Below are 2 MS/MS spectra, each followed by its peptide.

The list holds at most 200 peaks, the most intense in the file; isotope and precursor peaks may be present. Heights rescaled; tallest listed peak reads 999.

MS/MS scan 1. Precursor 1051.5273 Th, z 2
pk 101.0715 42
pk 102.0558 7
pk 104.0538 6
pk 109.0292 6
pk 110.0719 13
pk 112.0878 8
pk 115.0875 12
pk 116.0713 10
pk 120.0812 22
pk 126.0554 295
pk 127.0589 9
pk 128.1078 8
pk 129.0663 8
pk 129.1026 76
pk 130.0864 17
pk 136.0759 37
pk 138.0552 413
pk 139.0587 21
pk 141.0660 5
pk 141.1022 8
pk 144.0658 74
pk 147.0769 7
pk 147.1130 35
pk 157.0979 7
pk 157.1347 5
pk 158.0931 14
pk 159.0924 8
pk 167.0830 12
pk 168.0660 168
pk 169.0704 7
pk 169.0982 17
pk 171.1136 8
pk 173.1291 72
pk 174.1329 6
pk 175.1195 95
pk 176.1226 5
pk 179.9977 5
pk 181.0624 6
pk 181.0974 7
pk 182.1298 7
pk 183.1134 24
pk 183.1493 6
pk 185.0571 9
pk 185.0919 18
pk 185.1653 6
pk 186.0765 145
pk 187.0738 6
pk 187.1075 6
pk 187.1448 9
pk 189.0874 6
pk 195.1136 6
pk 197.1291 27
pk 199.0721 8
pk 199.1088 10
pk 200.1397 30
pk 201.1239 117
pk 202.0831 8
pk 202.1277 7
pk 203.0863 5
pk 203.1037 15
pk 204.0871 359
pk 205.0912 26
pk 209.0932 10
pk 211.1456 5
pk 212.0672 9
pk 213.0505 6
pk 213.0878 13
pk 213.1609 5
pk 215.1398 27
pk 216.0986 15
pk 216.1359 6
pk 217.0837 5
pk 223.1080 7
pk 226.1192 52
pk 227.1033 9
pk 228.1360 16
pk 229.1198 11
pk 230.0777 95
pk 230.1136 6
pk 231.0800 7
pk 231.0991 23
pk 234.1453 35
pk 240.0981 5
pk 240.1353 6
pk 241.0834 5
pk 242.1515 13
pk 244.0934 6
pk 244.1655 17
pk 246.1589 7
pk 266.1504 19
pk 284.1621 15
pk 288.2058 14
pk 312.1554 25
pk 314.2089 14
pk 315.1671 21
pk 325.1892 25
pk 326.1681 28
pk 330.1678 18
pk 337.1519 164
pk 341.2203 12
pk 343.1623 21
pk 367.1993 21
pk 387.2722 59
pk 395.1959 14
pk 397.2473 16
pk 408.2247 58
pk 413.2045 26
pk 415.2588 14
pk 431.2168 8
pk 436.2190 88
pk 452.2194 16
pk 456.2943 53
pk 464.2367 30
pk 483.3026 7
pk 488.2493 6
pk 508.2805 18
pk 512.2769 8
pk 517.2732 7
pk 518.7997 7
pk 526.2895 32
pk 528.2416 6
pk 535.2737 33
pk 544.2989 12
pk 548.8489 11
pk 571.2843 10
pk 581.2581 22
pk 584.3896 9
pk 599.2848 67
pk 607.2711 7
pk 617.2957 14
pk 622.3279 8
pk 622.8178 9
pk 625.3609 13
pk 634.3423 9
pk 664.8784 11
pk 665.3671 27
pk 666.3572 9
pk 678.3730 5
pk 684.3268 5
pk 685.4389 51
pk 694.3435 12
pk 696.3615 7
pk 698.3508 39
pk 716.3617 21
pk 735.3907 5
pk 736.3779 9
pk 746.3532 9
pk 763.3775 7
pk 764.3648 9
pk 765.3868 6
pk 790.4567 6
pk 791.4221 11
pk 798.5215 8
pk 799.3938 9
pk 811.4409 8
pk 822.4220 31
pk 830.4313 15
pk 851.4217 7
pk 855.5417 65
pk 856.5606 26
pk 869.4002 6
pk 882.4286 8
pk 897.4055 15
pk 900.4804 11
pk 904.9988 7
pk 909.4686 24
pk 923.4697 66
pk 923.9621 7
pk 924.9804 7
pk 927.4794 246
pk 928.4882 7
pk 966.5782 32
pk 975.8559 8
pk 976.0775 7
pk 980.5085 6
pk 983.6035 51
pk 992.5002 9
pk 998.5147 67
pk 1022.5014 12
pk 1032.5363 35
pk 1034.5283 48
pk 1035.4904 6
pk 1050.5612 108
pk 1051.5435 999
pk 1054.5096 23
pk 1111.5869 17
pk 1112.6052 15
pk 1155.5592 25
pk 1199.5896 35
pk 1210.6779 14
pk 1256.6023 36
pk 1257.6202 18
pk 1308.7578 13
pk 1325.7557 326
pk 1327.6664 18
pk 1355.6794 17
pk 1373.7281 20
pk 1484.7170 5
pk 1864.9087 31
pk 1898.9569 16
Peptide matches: {"TVITEVTTMTSTVATESK with O-linked sugar of composition HexNAc1 (+203.079 Da); the site is not settled": 0.90}
Labelled peaks:
| m/z | ion |
|---|---|
| 147.1130 | y1 |
| 234.1453 | y2 |
| 464.2367 | y4 |
| 535.2737 | y5 |
| 822.4220 | y8 |
| 923.4697 | y9 |
| 1054.5096 | y10 |
| 1155.5592 | y11 |
| 1256.6023 | y12 |
| 1355.6794 | y13 |
| 201.1239 | b2 |
| 314.2089 | b3 |
| 415.2588 | b4 |
| 544.2989 | b5 |
| 129.1026 | y1-H2O |
| 130.0864 | y1-NH3 |
| 216.1359 | y2-H2O |
| 183.1134 | b2-H2O |
| 397.2473 | b4-H2O |
| 526.2895 | b5-H2O |
| 625.3609 | b6-H2O |
| 173.1291 | a2 |
| 138.0552 | HexNAc fragment |
| 144.0658 | HexNAc fragment |
| 168.0660 | HexNAc-2H2O |
| 186.0765 | HexNAc-H2O |
| 204.0871 | HexNAc |
| 1898.9569 | Y0 |
| 312.1554 | int. TEV-H2O |
| 330.1678 | int. TEV |
| 431.2168 | int. TEVT |
| 102.0558 | imm(E) |
| 139.0587 | HexNAc fragment+i |
| 169.0704 | HexNAc-2H2O+i |
| 174.1329 | a2+i |
| 202.1277 | b2+i |
| 205.0912 | HexNAc+i |

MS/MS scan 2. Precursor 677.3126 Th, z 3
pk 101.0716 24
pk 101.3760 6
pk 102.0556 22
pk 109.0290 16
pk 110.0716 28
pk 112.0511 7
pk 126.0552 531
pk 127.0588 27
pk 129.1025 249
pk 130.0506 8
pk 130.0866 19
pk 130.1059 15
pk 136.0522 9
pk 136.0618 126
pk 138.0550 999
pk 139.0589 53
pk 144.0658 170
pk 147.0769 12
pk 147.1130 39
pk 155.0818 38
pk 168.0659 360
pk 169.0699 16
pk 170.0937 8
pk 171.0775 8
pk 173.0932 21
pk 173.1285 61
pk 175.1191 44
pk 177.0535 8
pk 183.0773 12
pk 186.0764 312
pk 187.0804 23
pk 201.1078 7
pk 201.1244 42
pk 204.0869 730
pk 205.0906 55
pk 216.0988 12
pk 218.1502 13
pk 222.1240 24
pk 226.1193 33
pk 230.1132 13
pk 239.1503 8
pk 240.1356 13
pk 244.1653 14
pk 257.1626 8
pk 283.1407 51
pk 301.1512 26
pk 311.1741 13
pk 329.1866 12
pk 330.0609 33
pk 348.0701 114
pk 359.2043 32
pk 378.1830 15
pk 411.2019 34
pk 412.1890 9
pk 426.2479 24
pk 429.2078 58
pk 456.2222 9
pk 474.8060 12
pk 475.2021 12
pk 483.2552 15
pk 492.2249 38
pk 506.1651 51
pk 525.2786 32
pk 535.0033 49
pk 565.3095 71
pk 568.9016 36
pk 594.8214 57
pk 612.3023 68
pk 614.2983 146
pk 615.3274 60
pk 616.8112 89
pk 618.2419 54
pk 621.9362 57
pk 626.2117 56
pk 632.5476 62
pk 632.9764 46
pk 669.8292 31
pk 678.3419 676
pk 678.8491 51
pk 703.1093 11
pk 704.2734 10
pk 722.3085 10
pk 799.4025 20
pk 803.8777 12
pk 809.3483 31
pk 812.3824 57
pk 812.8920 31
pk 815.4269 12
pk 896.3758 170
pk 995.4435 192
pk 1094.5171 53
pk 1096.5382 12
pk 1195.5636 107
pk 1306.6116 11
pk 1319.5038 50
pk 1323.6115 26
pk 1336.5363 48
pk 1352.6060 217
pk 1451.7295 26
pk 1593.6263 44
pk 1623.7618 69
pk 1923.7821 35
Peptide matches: {"GDKQTVVSSTENC[Carbamidomethyl]AK with O-linked sugar of composition HexNAc2 (+406.159 Da) (unlocalised)": 0.90}
Labelled peaks:
| m/z | ion |
|---|---|
| 147.1130 | y1 |
| 218.1502 | y2 |
| 378.1830 | y3 |
| 492.2249 | y4 |
| 809.3483 | y7 |
| 896.3758 | y8 |
| 995.4435 | y9 |
| 1094.5171 | y10 |
| 1195.5636 | y11 |
| 1323.6115 | y12 |
| 1451.7295 | y13 |
| 301.1512 | b3 |
| 429.2078 | b4 |
| 815.4269 | b8 |
| 129.1025 | y1-H2O |
| 130.0866 | y1-NH3 |
| 201.1244 | y2-NH3 |
| 475.2021 | y4-NH3 |
| 283.1407 | b3-H2O |
| 411.2019 | b4-H2O |
| 612.3023 | b6-NH3 |
| 138.0550 | HexNAc fragment |
| 144.0658 | HexNAc fragment |
| 168.0659 | HexNAc-2H2O |
| 186.0764 | HexNAc-H2O |
| 204.0869 | HexNAc |
| 812.3824 | Y0^2 |
| 1623.7618 | Y0 |
| 230.1132 | int. QT |
| 257.1626 | int. KQ |
| 101.0716 | imm(Q) |
| 102.0556 | imm(E) |
| 130.1059 | y1-H2O+i |
| 139.0589 | HexNAc fragment+i |
| 169.0699 | HexNAc-2H2O+i |
| 187.0804 | HexNAc-H2O+i |
| 205.0906 | HexNAc+i |

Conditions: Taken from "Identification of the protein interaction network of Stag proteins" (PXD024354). The material is from Homo sapiens. Proteins were subjected to digestion with trypsin. Instrument: Q Exactive. Fragments with a clear isotope pattern were recalculated as singly charged ions.